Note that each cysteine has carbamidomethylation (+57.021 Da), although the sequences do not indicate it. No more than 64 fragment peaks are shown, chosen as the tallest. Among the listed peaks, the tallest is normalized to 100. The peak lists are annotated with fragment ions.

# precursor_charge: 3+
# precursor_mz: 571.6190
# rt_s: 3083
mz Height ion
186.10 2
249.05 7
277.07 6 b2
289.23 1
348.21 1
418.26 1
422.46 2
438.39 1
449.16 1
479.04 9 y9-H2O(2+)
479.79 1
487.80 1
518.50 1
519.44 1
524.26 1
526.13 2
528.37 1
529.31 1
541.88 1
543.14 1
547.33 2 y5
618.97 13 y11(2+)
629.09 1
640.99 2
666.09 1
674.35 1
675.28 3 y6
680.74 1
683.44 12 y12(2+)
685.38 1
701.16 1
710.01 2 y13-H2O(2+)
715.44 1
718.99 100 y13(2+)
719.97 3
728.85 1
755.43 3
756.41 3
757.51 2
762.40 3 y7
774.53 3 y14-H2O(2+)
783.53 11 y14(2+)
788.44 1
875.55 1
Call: FT[+27.9949]AEVYVLSKEEGGR
Chance of being right: 0.80
Also possible: [+27.9949]-FTAEVYVLSKEEGGR [0.10]
Same sequence; the site is what is uncertain.
Measured neutral mass: 1711.835 Da

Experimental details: The enzyme used for digestion was trypsin. The technique used to fragment the peptides was CID. Fragment masses are of low resolution, good to about 0.5 m/z.